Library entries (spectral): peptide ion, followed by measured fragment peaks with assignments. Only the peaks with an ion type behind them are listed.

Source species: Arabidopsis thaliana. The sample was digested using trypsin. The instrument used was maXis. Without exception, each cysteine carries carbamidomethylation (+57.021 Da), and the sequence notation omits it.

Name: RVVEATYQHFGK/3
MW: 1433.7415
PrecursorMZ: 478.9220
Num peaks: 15
319.6870 204 b6-H2O^2
351.1980 188 y3
355.2409 239 b3
410.2253 203 b7^2
467.2640 332 b4-NH3
470.2473 288 y4-H2O
476.2366 359 y8^2
484.2856 999 b4
488.2579 872 y4
527.3283 369 a5
542.7772 201 b9^2
555.3234 612 b5
599.2945 191 y5-NH3
656.3756 658 b6
779.3811 269 y6
Reliability: 0.99

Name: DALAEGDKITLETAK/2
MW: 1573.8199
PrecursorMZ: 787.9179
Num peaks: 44
218.1503 74 y2
272.1602 122 a3
300.1555 614 b3
314.1714 36 int(LAE)
319.1983 328 y3
371.1920 406 b4
373.1362 56 int(AEGD)
430.2302 57 y4-H2O
448.2400 219 y4
472.2393 77 a5
482.2244 35 b5-H2O
500.2345 236 b5
538.3039 96 y10^2
557.2581 31 b6
561.3243 163 y5
593.8201 66 y11-H2O^2
602.8249 261 y11^2
628.8245 74 b12^2
638.3436 833 y12^2
662.3727 455 y6
670.3410 139 b13-H2O^2
672.2817 145 b7
679.3468 64 b13^2
694.8860 711 y13^2
730.4043 518 y14^2
757.4448 33 y7-H2O
775.4567 386 y7
778.9120 819 precursor-H2O^2
800.3777 73 b8
895.4508 75 b9-H2O
903.5509 354 y8
913.4607 267 b9
996.4986 35 b10-H2O
1014.5106 160 b10
1018.5823 121 y9
1075.6006 999 y10
1109.5851 29 b11-H2O
1127.5907 152 b11
1186.6328 115 y11-H2O
1204.6426 753 y11
1256.6416 246 b12
1275.6798 683 y12
1357.6863 107 b13
1428.7255 115 b14
Reliability: 0.99

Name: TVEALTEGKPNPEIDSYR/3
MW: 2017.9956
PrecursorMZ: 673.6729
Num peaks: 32
314.1703 27 int(EAL)
315.1666 40 int(EGK)
330.1661 181 b3
383.1923 69 b4-H2O
401.2022 200 b4
416.2138 75 int(TEGK)
425.2139 151 y3
440.2137 68 y7^2
496.2726 85 b5-H2O
514.2853 63 b5
540.2407 120 y4
545.7620 71 y9^2
638.3204 351 y11^2
653.3267 105 y5
675.3287 25 b13-NH3^2
693.8348 82 y12-H2O^2
702.8420 211 y12^2
744.3574 40 y13-H2O^2
753.3657 652 y13^2
782.3676 43 y6
800.8990 34 y14-H2O^2
809.9071 426 y14^2
836.4212 39 y15-H2O^2
845.4258 429 y15^2
879.4202 262 y7
900.9418 172 y16-H2O^2
909.9481 999 y16^2
993.4693 47 y8
1090.5168 728 y9
1140.5822 24 b11
1275.6348 69 y11
1404.6768 23 y12
Reliability: 0.99